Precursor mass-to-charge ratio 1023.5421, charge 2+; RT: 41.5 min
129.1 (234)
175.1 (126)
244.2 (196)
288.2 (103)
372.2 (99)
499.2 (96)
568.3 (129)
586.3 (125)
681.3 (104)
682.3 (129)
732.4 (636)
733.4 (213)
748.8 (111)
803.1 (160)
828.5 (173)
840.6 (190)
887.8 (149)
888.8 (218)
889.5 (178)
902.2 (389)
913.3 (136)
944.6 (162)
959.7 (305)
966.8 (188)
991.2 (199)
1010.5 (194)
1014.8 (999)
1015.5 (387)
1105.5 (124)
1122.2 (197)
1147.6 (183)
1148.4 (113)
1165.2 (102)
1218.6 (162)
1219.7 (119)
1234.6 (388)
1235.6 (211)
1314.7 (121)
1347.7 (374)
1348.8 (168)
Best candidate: LGVTNTIISHYDGRQFPK (99%)
Mods: none; Formula: C92H144N26O27; Backbone bonds with an ion: 8 of 17; Source protein: 28S rRNA (cytosine-C(5))-methyltransferase (Nop2, Q922K7); Stretches of unproven order: L1-T6, Y11-D12, G13-Q15, P17-K18
Fragment assignments: 129.1 y1-H2O | 244.2 y2 | 568.3 b6-H2O | 586.3 b6 | 681.3 b7-H2O | 682.3 b7-NH3 | 732.4 y6 | 733.4 y6 M+1 | 828.5 b15++ | 902.2 b16++ | 1010.5 y8 | 1014.8 p-H2O++ | 1015.5 p-NH3++ | 1147.6 y9 | 1148.4 y9 M+1 | 1234.6 y10 | 1235.6 y10 M+1 | 1314.7 b12 | 1347.7 y11 | 1348.8 y11 M+1

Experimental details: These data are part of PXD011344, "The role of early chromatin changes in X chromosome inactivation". The biological source of the sample is Mus musculus. Conditions of this sample: strain: TX1072 female embryonic stem cell line or derived clone; material: embryonic stem cell nuclear extract; extract: anti-FLAG immunoprecipitation, on-bead digest. The proteins were cleaved with trypsin. MS instrument: Orbitrap Fusion | fragmentation: HCD. Expect fragment mass errors of up to 0.5 m/z.